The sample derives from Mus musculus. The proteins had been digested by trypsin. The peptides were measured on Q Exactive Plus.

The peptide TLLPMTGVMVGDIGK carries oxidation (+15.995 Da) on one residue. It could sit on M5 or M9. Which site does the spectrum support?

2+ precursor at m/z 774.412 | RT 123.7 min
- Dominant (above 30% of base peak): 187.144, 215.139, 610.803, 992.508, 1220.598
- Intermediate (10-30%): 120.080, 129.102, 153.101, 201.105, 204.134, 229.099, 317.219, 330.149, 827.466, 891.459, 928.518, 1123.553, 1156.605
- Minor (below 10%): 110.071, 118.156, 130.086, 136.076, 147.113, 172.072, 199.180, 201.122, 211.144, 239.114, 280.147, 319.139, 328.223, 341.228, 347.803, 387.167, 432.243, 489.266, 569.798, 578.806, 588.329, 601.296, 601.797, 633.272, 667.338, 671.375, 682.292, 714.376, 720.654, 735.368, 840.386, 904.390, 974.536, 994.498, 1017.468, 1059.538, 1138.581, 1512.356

ion(s): y7 at 735.368, y9 at 891.459 and y10 at 992.508 | fits: M9 | does not fit: M5. The location is M9: TLLPMTGVM(ox)VGDIGK.

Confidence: confident, 99%
Peak annotations:
ion	m/z
y1-H2O	129.102
y1-NH3	130.086
y1	147.113
a2	187.144
internal PM-CO	201.105
y2	204.134
internal LP	211.144
b2	215.139
internal PM	229.099
y3	317.219
b3	328.223
internal PMT	330.149
internal PMTG	387.167
y4	432.243
y5	489.266
y12-CH4SO^2+	578.806
y6	588.329
y12-H2O^2+	601.797
y12^2+	610.803
internal PMTGVM(ox)	633.272
y13^2+	667.338
y7-CH4SO	671.375
b7	714.376
y7	735.368
y9-CH4SO	827.466
y9	891.459
y10	992.508
y11	1123.553
y12-CH4SO	1156.605
y12	1220.598